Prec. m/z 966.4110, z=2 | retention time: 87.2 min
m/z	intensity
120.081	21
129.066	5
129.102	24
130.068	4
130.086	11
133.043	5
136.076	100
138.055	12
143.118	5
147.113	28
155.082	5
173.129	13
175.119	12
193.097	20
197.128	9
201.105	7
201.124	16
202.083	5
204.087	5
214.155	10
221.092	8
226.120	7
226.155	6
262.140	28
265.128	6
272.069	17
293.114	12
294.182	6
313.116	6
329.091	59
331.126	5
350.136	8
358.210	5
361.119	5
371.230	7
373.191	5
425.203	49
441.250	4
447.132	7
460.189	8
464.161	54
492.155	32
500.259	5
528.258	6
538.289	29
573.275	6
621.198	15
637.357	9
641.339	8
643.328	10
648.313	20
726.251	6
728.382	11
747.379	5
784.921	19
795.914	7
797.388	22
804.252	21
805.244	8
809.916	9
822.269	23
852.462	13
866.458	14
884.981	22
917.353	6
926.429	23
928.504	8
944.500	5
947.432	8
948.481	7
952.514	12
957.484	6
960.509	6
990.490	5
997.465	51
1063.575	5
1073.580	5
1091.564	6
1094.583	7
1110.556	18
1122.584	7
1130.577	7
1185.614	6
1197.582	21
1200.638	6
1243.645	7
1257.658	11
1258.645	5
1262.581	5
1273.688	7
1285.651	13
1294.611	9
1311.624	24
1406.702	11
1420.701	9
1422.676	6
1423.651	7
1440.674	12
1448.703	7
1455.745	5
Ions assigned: y1 +K (147.11) | y2 +D (262.14) | y3 +Y (425.20) | y4 +I (538.29) | y5 +V (637.36) | y6 +C[Carbamidomethyl] (797.39) | y7 +E (926.43) | y8 +A (997.47) | y9 +L (1110.56) | y10 +S (1197.58) | y11 +N (1311.62) | y12 +E (1440.67) | b2 +C[Carbamidomethyl]Q[Ammonia-loss] (272.07) | b3 +G (329.09) | b4 +Y (492.16) | b5 +E (621.20) | b7 +NS (822.27) | y1-18 (129.10) | y1-17 (130.09) | y12-17 (1423.65) | b7-17 (805.24) | b8-18 (917.35) | a1 (133.04) | a4 (464.16) | internal-SL-28 (173.13) | internal-GY-28 (193.10) | internal-SL (201.12) | internal-NS (202.08) | internal-GY (221.09) | internal-YE (293.11) | internal-ENS-18 (313.12) | internal-ENS (331.13) | internal-GYE (350.14) | internal-AEC[Carbamidomethyl] (361.12) | internal-C[Carbamidomethyl]VI (373.19) | internal-AEC[Carbamidomethyl]V (460.19) | Imm-Y (136.08)
Candidates, best first:
- C[Carbamidomethyl]Q[Ammonia-loss]GYENSLAEC[Carbamidomethyl]VIYDK 0.75
- other 0.25
Measured neutral mass: 1930.807 Da

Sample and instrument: Sample origin: Dicentrarchus labrax. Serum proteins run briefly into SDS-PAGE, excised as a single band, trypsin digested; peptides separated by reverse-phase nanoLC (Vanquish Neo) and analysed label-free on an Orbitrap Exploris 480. Sample conditions: material: blood serum. The digesting enzyme was trypsin. The spectra were recorded on Orbitrap Exploris 480.